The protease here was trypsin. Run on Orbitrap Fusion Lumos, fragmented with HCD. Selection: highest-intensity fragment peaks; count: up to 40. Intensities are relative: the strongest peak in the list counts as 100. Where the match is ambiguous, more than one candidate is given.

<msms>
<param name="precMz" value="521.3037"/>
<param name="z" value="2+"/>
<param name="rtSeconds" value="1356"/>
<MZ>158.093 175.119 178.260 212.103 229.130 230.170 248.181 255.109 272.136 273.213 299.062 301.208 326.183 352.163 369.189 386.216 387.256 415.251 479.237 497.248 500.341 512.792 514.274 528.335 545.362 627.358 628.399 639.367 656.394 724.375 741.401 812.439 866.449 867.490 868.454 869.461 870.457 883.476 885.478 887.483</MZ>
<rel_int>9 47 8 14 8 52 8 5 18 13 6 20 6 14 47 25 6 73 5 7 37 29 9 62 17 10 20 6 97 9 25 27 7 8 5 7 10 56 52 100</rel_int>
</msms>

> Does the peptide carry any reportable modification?
Yes, as follows: a TMT 6/10/11-plex tag on the N-terminus.

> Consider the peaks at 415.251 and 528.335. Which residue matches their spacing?
A difference of 113.084 is observed; it matches leucine or isoleucine (L/I), residue mass 113.084.

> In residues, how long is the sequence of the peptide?
It has 7 residues.

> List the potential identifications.
  (tmt)-ANIQPNR [99%]

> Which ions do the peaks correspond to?
* 656.394 = b4
* 415.251 = b2
* 528.335 = b3
* 230.170 = intact tag
* 175.119 = y1
* 369.189 = y3-NH3
* 500.341 = a3
* 512.792 = precursor-NH3 2+
* 741.401 = y6
* 386.216 = y3
* 628.399 = a4
* 301.208 = b1
* 272.136 = y2-NH3
* 212.103 = internal PN
* 273.213 = a1
* 627.358 = y5
* 158.093 = y1-NH3
* 514.274 = y4
* 724.375 = y6-NH3
* 867.490 = b6
* 497.248 = y4-NH3
* 639.367 = b4-NH3
* 387.256 = a2